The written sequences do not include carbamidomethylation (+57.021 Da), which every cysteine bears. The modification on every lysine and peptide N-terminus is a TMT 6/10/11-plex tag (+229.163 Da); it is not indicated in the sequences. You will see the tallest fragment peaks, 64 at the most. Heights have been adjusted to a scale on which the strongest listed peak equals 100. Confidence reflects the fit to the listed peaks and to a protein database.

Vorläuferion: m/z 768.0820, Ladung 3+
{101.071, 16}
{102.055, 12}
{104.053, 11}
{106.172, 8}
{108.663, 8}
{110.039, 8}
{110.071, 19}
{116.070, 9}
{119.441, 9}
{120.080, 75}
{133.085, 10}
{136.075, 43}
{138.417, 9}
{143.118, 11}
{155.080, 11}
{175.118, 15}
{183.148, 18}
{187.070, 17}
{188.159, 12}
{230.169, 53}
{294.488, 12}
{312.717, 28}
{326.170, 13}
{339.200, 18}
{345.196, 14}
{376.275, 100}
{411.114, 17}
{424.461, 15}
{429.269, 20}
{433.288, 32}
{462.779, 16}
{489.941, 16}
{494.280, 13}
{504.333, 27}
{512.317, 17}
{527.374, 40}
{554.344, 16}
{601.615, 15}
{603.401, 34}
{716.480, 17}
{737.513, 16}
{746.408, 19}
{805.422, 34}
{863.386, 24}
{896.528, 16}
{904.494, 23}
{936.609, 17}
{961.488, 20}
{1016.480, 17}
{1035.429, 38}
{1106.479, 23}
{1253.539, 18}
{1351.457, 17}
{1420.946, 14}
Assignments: {"175.118": "y1 +R", "863.386": "y7", "1035.429": "y9 +GD", "1106.479": "y10 +A", "1253.539": "y11 +F", "527.374": "b3 +LIA", "737.513": "b5 +PL", "936.609": "b7 +QA", "339.200": "internal-PLQ", "101.071": "Q immonium", "102.055": "E immonium", "104.053": "M immonium", "120.080": "F immonium", "230.169": "whole tag"}
Peptide candidates: {"LIAPLQALFAGDIEEMEGR": "probable"}
Mods: only the fixed ones; Elemental formula: C100[13C]4H169N24[15N]O31S; Monoisotopic mass: 2301.2242 Da; Precursor error: +0.0 ppm; Backbone bonds with an ion: 8 of 18; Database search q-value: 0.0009; From protein: Zinc phosphodiesterase ELAC protein 2 (ELAC2, A0ABI8A2M3); Protein's organism: Felis catus; Measured neutral mass: 2301.224 Da

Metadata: Source organism: Felis catus. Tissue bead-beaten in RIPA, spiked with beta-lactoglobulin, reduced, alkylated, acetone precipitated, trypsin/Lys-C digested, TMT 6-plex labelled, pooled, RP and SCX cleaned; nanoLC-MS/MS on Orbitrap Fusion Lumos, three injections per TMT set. Sample details: material: kidney cortex. Cleavage enzyme: trypsin. These spectra were measured on Orbitrap Fusion Lumos.